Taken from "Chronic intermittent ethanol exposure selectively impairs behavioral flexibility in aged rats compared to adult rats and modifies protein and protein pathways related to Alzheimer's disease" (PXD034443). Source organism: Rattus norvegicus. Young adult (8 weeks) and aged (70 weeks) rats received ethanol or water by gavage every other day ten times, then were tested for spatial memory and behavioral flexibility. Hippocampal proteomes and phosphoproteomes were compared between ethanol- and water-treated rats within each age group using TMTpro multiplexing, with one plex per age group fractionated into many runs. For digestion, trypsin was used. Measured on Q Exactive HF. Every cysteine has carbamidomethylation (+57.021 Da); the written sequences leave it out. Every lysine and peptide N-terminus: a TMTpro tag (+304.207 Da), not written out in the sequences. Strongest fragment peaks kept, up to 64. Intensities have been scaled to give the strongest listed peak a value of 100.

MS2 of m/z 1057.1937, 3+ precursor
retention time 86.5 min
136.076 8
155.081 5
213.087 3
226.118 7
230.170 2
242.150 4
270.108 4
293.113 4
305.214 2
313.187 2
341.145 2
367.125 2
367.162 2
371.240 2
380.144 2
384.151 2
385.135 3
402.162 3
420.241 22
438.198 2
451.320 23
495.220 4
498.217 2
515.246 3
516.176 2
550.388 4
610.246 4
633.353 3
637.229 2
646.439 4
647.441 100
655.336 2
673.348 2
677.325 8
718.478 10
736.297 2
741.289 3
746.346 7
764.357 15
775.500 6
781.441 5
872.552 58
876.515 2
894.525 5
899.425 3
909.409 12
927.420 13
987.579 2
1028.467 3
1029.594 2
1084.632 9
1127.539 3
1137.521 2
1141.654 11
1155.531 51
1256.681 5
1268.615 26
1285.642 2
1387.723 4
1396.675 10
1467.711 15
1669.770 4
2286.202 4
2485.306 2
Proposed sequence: DPCSYEVLQASDIMDGPDPGAPVK (99%)
Chemical formula: C125[13C]14H219N29[15N]4O46S2; Monoisotopic mass: 3168.5604 Da; Intensity explained: 89%; Backbone bonds with an ion: 20 of 23; Stretches of unproven order: P2-C3, E6-V7, S11-D12
Peak labels: 136.076 -> immonium Y | 155.081 -> internal-GP | 213.087 -> internal-PD | 226.118 -> internal-PGA | 242.150 -> internal-LQ | 270.108 -> internal-DGP | 293.113 -> internal-YE | 305.214 -> tag ion | 313.187 -> internal-LQA | 341.145 -> internal-DPGA | 367.162 -> internal-GPDP | 380.144 -> internal-SYE | 385.135 -> internal-DGPD | 402.162 -> internal-QASD | 420.241 -> b1 | 438.198 -> internal-PDPGA | 451.320 -> y1 | 550.388 -> y2 | 637.229 -> internal-PCSYE | 647.441 -> y3 | 677.325 -> b3 | 718.478 -> y4 | 736.297 -> internal-PCSYEV | 746.346 -> b4-H2O | 764.357 -> b4 | 775.500 -> y5 | 872.552 -> y6 | 899.425 -> a5 | 909.409 -> b5-H2O | 927.420 -> b5 | 987.579 -> y7 | 1084.632 -> y8 | 1127.539 -> a7 | 1137.521 -> b7-H2O | 1141.654 -> y9 | 1155.531 -> b7 | 1256.681 -> y10 | 1268.615 -> b8 | 1387.723 -> y11 | 1396.675 -> b9 | 1467.711 -> b10 | 1669.770 -> b12